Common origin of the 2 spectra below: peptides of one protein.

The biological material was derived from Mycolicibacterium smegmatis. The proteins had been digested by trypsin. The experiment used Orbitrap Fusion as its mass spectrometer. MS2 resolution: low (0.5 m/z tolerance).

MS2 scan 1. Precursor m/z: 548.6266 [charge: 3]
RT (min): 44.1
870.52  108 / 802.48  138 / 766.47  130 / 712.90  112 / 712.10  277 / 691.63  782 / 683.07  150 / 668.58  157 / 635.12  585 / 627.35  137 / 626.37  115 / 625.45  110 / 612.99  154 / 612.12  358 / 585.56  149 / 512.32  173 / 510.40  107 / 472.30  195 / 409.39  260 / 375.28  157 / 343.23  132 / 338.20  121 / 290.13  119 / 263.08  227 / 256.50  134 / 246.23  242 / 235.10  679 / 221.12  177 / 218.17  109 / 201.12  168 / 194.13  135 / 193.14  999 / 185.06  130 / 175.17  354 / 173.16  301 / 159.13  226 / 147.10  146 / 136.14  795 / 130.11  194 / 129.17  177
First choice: DFIVRPYQIHEAR [0.99]
Fragment ions:
m/z 136.14: Y immonium
m/z 175.17: y1
m/z 235.10: a2
m/z 246.23: y2
m/z 263.08: b2
m/z 375.28: y3
m/z 510.40: b8(2+) or y12(3+)
m/z 512.32: y4
m/z 585.56: y9(2+)
m/z 625.45: y5
m/z 635.12: y10(2+)
m/z 691.63: y11(2+)

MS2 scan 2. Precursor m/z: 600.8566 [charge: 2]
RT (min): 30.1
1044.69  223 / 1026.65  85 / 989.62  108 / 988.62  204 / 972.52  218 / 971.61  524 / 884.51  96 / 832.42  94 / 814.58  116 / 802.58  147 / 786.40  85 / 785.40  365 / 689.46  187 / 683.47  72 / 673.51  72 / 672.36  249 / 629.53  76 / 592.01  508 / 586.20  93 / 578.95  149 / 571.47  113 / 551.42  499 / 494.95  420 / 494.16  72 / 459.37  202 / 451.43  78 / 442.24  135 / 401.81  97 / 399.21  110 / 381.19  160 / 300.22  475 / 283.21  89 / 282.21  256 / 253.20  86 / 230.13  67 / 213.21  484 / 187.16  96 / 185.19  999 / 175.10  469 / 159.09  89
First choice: VISVLTEQRR [0.99]
Fragment ions:
m/z 175.10: y1
m/z 185.19: a2
m/z 213.21: b2
m/z 282.21: b3-18
m/z 300.22: b3
m/z 381.19: b4-18
m/z 399.21: b4
m/z 401.81: y6(2+)
m/z 442.24: y3-17 or y7-18(2+)
m/z 451.43: y7(2+)
m/z 459.37: y3
m/z 494.95: y8(2+)
m/z 551.42: y9(2+)
m/z 592.01: precursor-18(2+)
m/z 672.36: y5-17
m/z 673.51: y5-17 13C
m/z 689.46: y5
m/z 802.58: y6
m/z 884.51: y7-17
m/z 971.61: y8-17
m/z 972.52: y8-17 13C
m/z 988.62: y8
m/z 989.62: y8 13C
m/z 1026.65: b9

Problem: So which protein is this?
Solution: Indole-3-glycerol phosphate synthase (trpC, A0QX95).

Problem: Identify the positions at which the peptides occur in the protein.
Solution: VISVLTEQRR (88-97), DFIVRPYQIHEAR (120-132).

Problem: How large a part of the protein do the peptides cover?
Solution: Out of 272 residues, 23; that is 8%.